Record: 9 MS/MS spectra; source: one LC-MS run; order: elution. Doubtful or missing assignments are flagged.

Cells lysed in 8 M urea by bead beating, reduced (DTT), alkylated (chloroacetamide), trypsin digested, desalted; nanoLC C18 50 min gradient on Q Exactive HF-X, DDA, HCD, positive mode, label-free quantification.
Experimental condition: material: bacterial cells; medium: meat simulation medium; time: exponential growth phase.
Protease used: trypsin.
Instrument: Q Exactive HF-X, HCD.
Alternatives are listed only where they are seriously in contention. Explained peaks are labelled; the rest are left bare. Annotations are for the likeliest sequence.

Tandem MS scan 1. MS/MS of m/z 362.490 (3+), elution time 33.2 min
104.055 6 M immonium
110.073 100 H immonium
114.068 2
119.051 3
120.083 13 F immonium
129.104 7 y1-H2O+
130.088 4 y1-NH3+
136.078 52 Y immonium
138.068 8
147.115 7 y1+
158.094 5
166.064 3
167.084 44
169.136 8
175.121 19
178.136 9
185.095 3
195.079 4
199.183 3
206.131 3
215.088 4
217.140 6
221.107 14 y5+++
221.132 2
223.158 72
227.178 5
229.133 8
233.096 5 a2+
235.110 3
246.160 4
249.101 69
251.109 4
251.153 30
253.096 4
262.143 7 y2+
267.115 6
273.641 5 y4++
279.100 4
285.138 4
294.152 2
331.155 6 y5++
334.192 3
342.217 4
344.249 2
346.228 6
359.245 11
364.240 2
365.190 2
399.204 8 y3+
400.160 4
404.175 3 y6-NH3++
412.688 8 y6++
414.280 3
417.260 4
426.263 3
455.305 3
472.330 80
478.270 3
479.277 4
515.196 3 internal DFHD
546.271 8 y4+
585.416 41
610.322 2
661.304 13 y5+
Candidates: {"EMYDFHDK isolated at M+1": "probable, 95%"}
Calculated mass: 1083.4331 Da; Explained intensity: 34%; Order taken from the database: E1-M2

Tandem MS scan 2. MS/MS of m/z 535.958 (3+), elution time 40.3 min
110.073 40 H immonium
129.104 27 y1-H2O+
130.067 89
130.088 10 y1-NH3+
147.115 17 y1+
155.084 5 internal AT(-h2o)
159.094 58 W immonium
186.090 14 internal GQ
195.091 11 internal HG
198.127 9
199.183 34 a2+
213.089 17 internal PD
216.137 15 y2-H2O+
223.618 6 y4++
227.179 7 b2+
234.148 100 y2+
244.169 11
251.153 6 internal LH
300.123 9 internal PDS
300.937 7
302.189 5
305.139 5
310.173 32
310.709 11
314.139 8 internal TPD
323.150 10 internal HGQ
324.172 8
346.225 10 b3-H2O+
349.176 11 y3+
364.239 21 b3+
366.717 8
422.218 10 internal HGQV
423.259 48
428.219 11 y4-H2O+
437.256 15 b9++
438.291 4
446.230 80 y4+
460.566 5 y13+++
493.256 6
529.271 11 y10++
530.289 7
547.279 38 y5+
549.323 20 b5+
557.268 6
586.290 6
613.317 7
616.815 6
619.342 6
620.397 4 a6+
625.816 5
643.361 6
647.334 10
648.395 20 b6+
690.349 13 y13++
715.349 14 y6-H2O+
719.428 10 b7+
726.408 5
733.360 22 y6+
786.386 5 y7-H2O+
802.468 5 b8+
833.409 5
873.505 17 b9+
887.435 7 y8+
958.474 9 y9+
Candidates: {"LLHGQVAT(-h2o)AWTPDSK": "favoured, 75%"}

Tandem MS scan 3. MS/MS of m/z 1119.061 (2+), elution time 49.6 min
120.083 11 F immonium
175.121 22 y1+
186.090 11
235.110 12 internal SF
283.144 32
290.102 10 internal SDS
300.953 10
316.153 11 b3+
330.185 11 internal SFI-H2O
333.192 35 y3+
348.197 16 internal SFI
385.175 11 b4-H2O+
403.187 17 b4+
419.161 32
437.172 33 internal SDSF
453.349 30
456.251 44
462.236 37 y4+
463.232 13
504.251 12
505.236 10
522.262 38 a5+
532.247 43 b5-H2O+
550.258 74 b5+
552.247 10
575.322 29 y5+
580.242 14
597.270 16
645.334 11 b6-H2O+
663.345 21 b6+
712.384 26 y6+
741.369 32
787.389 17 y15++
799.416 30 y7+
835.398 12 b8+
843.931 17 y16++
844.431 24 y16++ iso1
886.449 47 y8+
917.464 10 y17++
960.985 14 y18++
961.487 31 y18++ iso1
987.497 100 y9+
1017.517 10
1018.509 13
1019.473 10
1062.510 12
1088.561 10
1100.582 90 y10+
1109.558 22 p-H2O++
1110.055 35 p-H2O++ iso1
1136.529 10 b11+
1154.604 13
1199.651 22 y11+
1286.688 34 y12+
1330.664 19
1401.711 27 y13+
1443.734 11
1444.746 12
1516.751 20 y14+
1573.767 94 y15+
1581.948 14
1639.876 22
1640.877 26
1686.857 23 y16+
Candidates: {"ISDSFIGDDSVITSSHLESAR isolated at M+1": "secure, 99%"}
Calculated mass: 2235.0655 Da; Explained intensity: 72%; Species: Leuconostoc gasicomitatum; Order taken from the database: I1-D3, S19-A20

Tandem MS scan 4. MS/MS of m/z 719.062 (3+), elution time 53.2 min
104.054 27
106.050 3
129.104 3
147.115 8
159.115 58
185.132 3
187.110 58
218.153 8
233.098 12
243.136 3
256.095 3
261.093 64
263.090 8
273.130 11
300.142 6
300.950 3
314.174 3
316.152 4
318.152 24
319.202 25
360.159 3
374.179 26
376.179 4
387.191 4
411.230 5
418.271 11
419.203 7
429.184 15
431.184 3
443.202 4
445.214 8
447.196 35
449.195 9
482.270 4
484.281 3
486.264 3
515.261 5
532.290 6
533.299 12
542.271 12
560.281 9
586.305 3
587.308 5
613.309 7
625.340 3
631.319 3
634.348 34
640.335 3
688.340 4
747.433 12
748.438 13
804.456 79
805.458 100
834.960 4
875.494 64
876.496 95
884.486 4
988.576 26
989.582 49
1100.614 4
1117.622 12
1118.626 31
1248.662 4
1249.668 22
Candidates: no confident match

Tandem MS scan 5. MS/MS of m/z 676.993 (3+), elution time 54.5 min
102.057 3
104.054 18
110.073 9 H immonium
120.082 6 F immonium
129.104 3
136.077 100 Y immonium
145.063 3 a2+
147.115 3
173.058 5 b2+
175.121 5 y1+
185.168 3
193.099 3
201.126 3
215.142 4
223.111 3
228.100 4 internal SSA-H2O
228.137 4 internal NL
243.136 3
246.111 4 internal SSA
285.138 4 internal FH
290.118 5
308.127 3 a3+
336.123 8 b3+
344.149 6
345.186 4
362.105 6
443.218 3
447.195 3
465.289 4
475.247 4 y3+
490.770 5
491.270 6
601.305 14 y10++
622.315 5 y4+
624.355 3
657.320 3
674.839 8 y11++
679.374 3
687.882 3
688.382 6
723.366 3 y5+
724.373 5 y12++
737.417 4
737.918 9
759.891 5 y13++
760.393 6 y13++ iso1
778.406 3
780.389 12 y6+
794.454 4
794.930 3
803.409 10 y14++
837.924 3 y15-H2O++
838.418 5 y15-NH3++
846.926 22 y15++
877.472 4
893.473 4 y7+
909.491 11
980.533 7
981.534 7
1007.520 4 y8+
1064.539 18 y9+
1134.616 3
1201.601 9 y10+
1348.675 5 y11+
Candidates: {"DGYSSAVFHGNLGTFWNR isolated at M+1": "secure, 99%"}
Calculated mass: 2026.9286 Da; Explained intensity: 65%; Order taken from the database: D1-G2, W16-N17

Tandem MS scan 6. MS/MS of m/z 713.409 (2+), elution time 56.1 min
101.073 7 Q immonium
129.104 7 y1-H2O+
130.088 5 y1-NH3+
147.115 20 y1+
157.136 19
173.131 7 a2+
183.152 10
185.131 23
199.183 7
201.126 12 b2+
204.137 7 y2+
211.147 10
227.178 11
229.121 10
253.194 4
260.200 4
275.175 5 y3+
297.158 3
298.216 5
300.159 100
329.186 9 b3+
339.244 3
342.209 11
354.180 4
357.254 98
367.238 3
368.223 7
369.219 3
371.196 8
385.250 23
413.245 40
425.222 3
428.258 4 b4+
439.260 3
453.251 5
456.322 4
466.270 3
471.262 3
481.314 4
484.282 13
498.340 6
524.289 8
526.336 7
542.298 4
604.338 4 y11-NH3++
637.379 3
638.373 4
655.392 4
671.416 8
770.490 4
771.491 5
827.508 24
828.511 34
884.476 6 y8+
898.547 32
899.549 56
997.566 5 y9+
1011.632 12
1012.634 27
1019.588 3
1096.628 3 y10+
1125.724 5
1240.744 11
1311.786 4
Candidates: {"SLQVLHDILMAGK isolated at M+1": "probable, 90%"}
Calculated mass: 1423.7857 Da; Explained intensity: 12%; Species: Leuconostoc gasicomitatum; Order taken from the database: S1-L2, H6-M10

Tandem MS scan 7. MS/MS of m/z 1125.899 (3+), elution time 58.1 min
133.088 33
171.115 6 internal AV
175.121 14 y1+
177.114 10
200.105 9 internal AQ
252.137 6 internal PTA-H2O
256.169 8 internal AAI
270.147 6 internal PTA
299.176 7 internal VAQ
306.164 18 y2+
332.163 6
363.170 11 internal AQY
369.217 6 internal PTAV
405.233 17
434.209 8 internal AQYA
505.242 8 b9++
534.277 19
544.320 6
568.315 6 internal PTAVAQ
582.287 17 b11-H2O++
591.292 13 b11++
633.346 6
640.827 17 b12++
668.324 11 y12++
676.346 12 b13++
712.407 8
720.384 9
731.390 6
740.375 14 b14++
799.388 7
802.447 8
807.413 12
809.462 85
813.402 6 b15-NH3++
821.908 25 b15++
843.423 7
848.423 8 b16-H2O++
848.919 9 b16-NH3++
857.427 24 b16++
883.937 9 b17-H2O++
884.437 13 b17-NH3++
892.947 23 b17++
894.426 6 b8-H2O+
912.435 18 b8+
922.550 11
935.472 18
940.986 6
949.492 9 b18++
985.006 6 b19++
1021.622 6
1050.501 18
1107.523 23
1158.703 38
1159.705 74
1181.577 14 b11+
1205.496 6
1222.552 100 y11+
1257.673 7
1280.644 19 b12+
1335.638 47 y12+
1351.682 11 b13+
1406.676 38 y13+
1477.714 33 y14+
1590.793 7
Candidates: {"LLDHMTSNPTAVAQYAAIAALNGNQSSVETMR isolated at M+1": "probable, 90%"}
Calculated mass: 3373.6395 Da; Explained intensity: 58%; Species: Leuconostoc gelidum; Order taken from the database: L1-N8, T10-A11, N22-T30

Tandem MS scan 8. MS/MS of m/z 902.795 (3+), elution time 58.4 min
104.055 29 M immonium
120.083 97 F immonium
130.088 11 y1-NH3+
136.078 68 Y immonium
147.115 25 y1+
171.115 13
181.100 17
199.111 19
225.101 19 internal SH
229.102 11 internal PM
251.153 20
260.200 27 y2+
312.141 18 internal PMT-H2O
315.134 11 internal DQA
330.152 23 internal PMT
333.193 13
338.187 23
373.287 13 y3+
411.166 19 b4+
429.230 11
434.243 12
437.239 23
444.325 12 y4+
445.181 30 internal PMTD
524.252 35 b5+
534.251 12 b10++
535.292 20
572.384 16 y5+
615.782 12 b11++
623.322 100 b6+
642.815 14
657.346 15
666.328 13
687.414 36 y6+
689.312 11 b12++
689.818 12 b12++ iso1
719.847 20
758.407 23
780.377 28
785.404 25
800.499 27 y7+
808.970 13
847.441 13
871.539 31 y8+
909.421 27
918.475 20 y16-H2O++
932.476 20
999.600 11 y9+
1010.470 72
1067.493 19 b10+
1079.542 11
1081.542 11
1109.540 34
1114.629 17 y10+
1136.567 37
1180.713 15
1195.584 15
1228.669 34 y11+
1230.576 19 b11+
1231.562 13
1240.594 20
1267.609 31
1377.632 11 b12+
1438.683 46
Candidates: {"GSHELVPMTDYFVNDQAIDQAIIK isolated at M+2": "secure, 99%"}
Calculated mass: 2703.3214 Da; Explained intensity: 55%; Order taken from the database: G1-E4, P7-D10

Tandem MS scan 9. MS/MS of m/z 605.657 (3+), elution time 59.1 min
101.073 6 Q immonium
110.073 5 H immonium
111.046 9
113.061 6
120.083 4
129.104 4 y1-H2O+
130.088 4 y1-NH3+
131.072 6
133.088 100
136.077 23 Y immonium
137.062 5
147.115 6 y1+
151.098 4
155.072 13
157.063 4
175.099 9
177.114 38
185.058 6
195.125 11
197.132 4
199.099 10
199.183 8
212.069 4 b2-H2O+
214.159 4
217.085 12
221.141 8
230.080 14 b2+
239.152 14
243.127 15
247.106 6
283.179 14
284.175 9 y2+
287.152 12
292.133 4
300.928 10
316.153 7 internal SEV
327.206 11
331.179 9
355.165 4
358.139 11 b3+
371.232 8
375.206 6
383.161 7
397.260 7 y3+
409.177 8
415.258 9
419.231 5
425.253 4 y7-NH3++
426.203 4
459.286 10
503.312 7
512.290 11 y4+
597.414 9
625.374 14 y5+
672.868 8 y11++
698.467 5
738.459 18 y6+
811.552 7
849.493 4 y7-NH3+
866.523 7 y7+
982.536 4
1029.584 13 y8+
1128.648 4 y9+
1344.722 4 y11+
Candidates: {"NN(deam)QISEVYQLIDLHK": "uncertain, 50%", "N(deam)NQISEVYQLIDLHK": "uncertain, 50%"}
Too few site-determining ions to place the modification firmly.